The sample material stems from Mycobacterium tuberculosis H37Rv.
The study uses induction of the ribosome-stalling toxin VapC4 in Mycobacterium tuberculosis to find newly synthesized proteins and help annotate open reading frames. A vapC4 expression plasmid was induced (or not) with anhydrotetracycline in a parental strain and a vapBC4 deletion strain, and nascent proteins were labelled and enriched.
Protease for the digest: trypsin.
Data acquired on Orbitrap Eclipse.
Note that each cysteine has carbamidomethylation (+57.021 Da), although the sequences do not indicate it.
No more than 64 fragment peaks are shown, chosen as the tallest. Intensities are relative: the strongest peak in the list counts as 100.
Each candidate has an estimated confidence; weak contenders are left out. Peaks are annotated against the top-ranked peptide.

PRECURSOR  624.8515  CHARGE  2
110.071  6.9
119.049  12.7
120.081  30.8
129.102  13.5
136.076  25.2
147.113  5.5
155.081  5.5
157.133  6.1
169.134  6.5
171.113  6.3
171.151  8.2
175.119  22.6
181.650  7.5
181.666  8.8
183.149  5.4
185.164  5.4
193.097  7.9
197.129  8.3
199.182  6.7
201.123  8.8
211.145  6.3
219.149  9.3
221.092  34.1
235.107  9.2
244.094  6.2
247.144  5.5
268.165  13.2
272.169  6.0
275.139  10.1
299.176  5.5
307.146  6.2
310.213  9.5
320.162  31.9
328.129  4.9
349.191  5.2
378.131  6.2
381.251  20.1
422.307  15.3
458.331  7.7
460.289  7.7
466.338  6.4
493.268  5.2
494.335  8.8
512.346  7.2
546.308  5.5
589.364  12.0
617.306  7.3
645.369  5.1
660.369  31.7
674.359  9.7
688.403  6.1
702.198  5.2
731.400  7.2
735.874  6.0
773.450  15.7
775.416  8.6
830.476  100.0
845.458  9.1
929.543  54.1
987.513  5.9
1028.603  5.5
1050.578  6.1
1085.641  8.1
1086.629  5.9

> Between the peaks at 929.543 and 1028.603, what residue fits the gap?
With a residue mass of 99.068, valine (V) matches the gap of 99.060.

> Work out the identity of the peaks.
136.076 = imm. Y | 171.113 = int. GL | 175.119 = y1 | 193.097 = a2 | 221.092 = b2 | 320.162 = b3 | 460.289 = y4 | 660.369 = b7 | 773.450 = y7 | 830.476 = y8 | 929.543 = y9 | 1028.603 = y10 | 1085.641 = y11

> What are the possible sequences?
- YGVVGLAETLAR - 99%

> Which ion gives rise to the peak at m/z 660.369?
m/z 660.369 is labelled b7, which refers to the first 7 residues (YGVVGLA), charge 1+.

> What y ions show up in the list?
y1, y4, y7, y8, y9, y10 and y11.

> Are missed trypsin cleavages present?
Zero missed sites.

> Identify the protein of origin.
Probable short-chain type dehydrogenase/reductase (Rv0851c, O53863), residues 161 to 172.